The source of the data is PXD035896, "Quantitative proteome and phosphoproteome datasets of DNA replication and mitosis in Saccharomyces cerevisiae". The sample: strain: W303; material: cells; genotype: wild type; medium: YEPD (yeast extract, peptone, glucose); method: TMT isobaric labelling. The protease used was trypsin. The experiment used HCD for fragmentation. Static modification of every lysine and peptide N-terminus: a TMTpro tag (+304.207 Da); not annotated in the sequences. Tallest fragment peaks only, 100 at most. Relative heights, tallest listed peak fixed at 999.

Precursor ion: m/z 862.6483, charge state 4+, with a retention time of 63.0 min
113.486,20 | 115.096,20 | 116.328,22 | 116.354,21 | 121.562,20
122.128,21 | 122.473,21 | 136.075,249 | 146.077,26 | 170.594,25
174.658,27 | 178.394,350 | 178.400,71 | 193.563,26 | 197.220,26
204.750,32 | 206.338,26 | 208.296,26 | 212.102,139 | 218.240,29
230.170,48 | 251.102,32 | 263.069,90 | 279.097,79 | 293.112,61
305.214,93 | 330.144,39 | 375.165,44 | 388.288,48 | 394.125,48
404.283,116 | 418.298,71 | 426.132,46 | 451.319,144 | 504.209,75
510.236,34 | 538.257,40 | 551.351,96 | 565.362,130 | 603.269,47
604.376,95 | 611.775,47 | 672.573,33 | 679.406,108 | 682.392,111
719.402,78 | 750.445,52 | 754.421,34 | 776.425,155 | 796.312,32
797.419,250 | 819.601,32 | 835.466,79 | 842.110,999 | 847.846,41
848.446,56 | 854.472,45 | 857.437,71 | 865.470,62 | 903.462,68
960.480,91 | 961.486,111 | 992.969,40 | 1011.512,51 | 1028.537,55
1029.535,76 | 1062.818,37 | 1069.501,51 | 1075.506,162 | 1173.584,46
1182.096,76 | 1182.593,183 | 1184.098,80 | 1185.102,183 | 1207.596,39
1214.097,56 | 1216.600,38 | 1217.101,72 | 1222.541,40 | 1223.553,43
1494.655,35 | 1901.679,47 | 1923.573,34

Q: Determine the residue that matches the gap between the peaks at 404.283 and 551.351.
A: Delta = 147.068; match: phenylalanine (F) (residue mass 147.068).

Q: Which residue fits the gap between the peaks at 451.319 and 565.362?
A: The gap equals 114.043 and corresponds to asparagine (N), which has a residue mass of 114.043.

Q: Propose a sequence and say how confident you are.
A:
- VFMDYDM(ox)MASPNYEYEIYDANNK | 0.98

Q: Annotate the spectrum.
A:
immonium Y	136.08
tag ion	305.21
int. PNY	375.17
int. DYD	394.13
b1	404.28
int. YDM(ox)	426.13
y1	451.32
int. PNYE	504.21
b2	551.35
y2	565.36
y3	679.41
b3	682.39
y4	750.45
int. PNYEYE	796.31
b4	797.42
y5-NH3	848.45
y5	865.47
b5	960.48
y6-NH3	1011.51
y6	1028.54
b6	1075.51
b7	1222.54
b7 M+1	1223.55

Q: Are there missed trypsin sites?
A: No site was missed.

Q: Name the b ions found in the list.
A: b1, b2, b3, b4, b5, b6 and b7.

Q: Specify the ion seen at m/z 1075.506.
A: m/z 1075.506 is identified as b6, representing the first 6 residues (VFMDYD), charge 1+.

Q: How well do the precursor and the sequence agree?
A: m/z calculated: 862.6483. Resulting error: 0.0 ppm.